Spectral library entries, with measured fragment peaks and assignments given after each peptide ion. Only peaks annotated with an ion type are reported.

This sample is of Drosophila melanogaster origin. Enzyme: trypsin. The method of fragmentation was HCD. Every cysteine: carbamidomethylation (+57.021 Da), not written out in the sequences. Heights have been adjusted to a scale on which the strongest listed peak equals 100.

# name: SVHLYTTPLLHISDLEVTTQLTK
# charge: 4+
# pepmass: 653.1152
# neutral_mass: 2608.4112
Mz:101.072, RelativeIntensity:11, label:immonium Q
Mz:102.056, RelativeIntensity:39, label:immonium E
Mz:110.072, RelativeIntensity:59, label:immonium H
Mz:129.103, RelativeIntensity:51, label:y1-H2O
Mz:130.087, RelativeIntensity:17, label:y1-NH3
Mz:136.076, RelativeIntensity:27, label:immonium Y
Mz:147.113, RelativeIntensity:19, label:y1
Mz:248.162, RelativeIntensity:19, label:y2
Mz:306.157, RelativeIntensity:12, label:b3-H2O
Mz:324.168, RelativeIntensity:50, label:b3
Mz:361.246, RelativeIntensity:18, label:y3
Mz:437.252, RelativeIntensity:33, label:b4
Mz:489.307, RelativeIntensity:13, label:y4
Mz:590.354, RelativeIntensity:42, label:y5
Mz:600.318, RelativeIntensity:13, label:b5
Mz:691.402, RelativeIntensity:100, label:y6
Mz:789.420, RelativeIntensity:12, label:b14^2
Mz:789.924, RelativeIntensity:21, label:b14^2 iso1
Mz:790.468, RelativeIntensity:31, label:y7
Mz:910.488, RelativeIntensity:15, label:b16^2
Mz:910.985, RelativeIntensity:21, label:b16^2 iso1
Est. probability: 99%

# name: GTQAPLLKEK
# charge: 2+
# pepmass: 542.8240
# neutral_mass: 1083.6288
Mz:101.072, RelativeIntensity:45, label:immonium Q
Mz:129.103, RelativeIntensity:32, label:y1-H2O
Mz:130.087, RelativeIntensity:9, label:y1-NH3
Mz:131.082, RelativeIntensity:13, label:a2
Mz:141.066, RelativeIntensity:30, label:b2-H2O
Mz:147.113, RelativeIntensity:14, label:y1
Mz:159.077, RelativeIntensity:12, label:b2
Mz:258.145, RelativeIntensity:6, label:y2-H2O
Mz:269.125, RelativeIntensity:38, label:b3-H2O
Mz:276.156, RelativeIntensity:6, label:y2
Mz:287.136, RelativeIntensity:26, label:b3
Mz:324.229, RelativeIntensity:10, label:internal PLL
Mz:358.173, RelativeIntensity:12, label:b4
Mz:404.252, RelativeIntensity:18, label:y3
Mz:452.324, RelativeIntensity:8, label:internal PLLK
Mz:517.337, RelativeIntensity:15, label:y4
Mz:581.367, RelativeIntensity:7, label:internal PLLKE
Mz:727.474, RelativeIntensity:100, label:y6
Mz:798.512, RelativeIntensity:44, label:y7
Mz:909.546, RelativeIntensity:13, label:y8-NH3
Mz:926.569, RelativeIntensity:7, label:y8
Est. probability: 99%

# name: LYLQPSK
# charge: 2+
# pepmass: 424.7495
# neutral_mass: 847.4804
Mz:101.072, RelativeIntensity:7, label:immonium Q
Mz:129.103, RelativeIntensity:26, label:y1-H2O
Mz:130.087, RelativeIntensity:12, label:y1-NH3
Mz:136.076, RelativeIntensity:85, label:immonium Y
Mz:147.113, RelativeIntensity:24, label:y1
Mz:185.093, RelativeIntensity:4, label:internal PS
Mz:216.135, RelativeIntensity:4, label:y2-H2O
Mz:234.146, RelativeIntensity:10, label:y2
Mz:242.151, RelativeIntensity:8, label:internal LQ
Mz:249.161, RelativeIntensity:62, label:a2
Mz:277.156, RelativeIntensity:18, label:b2
Mz:313.188, RelativeIntensity:8, label:y3-H2O
Mz:331.199, RelativeIntensity:100, label:y3
Mz:405.214, RelativeIntensity:3, label:internal YLQ
Mz:441.247, RelativeIntensity:9, label:y4-H2O
Mz:442.230, RelativeIntensity:13, label:y4-NH3
Mz:459.257, RelativeIntensity:5, label:y4
Mz:572.342, RelativeIntensity:32, label:y5
Mz:735.408, RelativeIntensity:22, label:y6
Est. probability: 99%

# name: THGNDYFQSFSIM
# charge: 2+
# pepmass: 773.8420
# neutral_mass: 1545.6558
Mz:101.072, RelativeIntensity:14, label:immonium Q
Mz:104.054, RelativeIntensity:13, label:immonium M
Mz:110.072, RelativeIntensity:19, label:immonium H
Mz:120.082, RelativeIntensity:100, label:immonium F
Mz:136.076, RelativeIntensity:41, label:immonium Y
Mz:150.059, RelativeIntensity:15, label:y1
Mz:239.115, RelativeIntensity:9, label:b2
Mz:263.143, RelativeIntensity:18, label:y2
Mz:304.130, RelativeIntensity:23, label:internal SFS-H2O
Mz:322.141, RelativeIntensity:10, label:internal SFS
Mz:516.715, RelativeIntensity:8, label:b9-H2O^2
Mz:525.206, RelativeIntensity:8, label:b5
Mz:688.273, RelativeIntensity:29, label:b6
Mz:835.341, RelativeIntensity:26, label:b7
Mz:963.398, RelativeIntensity:30, label:b8
Mz:1032.420, RelativeIntensity:21, label:b9-H2O
Mz:1050.435, RelativeIntensity:17, label:b9
Mz:1266.517, RelativeIntensity:36, label:b11-H2O
Mz:1284.530, RelativeIntensity:13, label:b11
Est. probability: 99%

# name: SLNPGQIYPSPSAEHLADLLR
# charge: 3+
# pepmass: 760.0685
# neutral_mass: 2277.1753
Mz:101.072, RelativeIntensity:16, label:immonium Q
Mz:102.056, RelativeIntensity:11, label:immonium E
Mz:110.072, RelativeIntensity:27, label:immonium H
Mz:136.076, RelativeIntensity:54, label:immonium Y
Mz:173.129, RelativeIntensity:79, label:a2
Mz:175.120, RelativeIntensity:26, label:y1
Mz:183.113, RelativeIntensity:9, label:b2-H2O
Mz:186.088, RelativeIntensity:13, label:internal GQ
Mz:201.124, RelativeIntensity:52, label:b2
Mz:212.104, RelativeIntensity:17, label:internal NP
Mz:214.156, RelativeIntensity:9, label:internal QI-CO
Mz:228.136, RelativeIntensity:16, label:internal LN
Mz:242.150, RelativeIntensity:11, label:internal QI
Mz:283.141, RelativeIntensity:100, label:internal PGQ
Mz:299.172, RelativeIntensity:20, label:internal GQI
Mz:315.167, RelativeIntensity:17, label:b3
Mz:396.227, RelativeIntensity:36, label:internal PGQI
Mz:397.185, RelativeIntensity:15, label:internal NPGQ
Mz:401.288, RelativeIntensity:29, label:y3
Mz:516.315, RelativeIntensity:10, label:y4
Mz:559.289, RelativeIntensity:28, label:internal PGQIY
Mz:587.355, RelativeIntensity:33, label:y5
Mz:611.337, RelativeIntensity:58, label:y11^2
Mz:645.845, RelativeIntensity:10, label:y12-H2O^2
Mz:654.851, RelativeIntensity:19, label:y12^2
Mz:700.438, RelativeIntensity:29, label:y6
Mz:703.379, RelativeIntensity:74, label:y13^2
Mz:784.909, RelativeIntensity:50, label:y14^2
Mz:837.495, RelativeIntensity:32, label:y7
Mz:1221.667, RelativeIntensity:45, label:y11
Mz:1308.692, RelativeIntensity:17, label:y12
Mz:1405.747, RelativeIntensity:90, label:y13
Est. probability: 99%